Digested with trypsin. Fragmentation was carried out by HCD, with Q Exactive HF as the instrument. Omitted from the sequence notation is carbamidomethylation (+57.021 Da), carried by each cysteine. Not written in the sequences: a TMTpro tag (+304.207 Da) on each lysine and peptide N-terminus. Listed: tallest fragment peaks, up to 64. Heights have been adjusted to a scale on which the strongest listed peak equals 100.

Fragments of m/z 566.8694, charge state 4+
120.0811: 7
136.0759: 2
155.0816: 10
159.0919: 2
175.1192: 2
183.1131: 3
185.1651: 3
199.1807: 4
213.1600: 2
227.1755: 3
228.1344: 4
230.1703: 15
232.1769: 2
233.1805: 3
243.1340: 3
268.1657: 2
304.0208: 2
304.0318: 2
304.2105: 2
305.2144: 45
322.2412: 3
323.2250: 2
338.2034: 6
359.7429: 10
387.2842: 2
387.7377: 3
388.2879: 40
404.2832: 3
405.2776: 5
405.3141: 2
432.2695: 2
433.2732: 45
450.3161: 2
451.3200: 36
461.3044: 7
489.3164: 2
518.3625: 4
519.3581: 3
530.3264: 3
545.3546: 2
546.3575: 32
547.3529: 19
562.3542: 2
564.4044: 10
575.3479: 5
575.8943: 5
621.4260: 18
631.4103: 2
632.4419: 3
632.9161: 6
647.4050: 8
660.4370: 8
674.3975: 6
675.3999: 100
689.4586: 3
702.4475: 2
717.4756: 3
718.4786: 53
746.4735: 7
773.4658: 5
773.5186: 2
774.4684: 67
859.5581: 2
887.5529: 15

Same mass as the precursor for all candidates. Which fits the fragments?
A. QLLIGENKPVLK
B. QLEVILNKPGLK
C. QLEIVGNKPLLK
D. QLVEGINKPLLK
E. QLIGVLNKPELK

QLEVILNKPGLK, labeled B.

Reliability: firm, 99%
Fragment annotation: int(PG) = 155.0816 | int(VI-CO) = 185.1651 | int(IL-CO) = 199.1807 | int(VI) = 213.1600 | int(IL) = 227.1755 | int(LN) = 228.1344 | int(LE) = 243.1340 | int(PGL) = 268.1657 | cleaved tag = 305.2144 | y4++ = 359.7429 | a1 = 405.2776 | b1 = 433.2732 | y1 = 451.3200 | a2 = 518.3625 | int(NK-CO) = 519.3581 | b2 = 546.3575 | int(NK) = 547.3529 | y2 = 564.4044 | y5++ = 575.8943 | y3 = 621.4260 | y6++ = 632.9161 | a3 = 647.4050 | int(LNK) = 660.4370 | b3 = 675.3999 | y7++ = 689.4586 | y4 = 718.4786 | a4 = 746.4735 | int(ILNK) = 773.5186 | b4 = 774.4684 | a5 = 859.5581 | b5 = 887.5529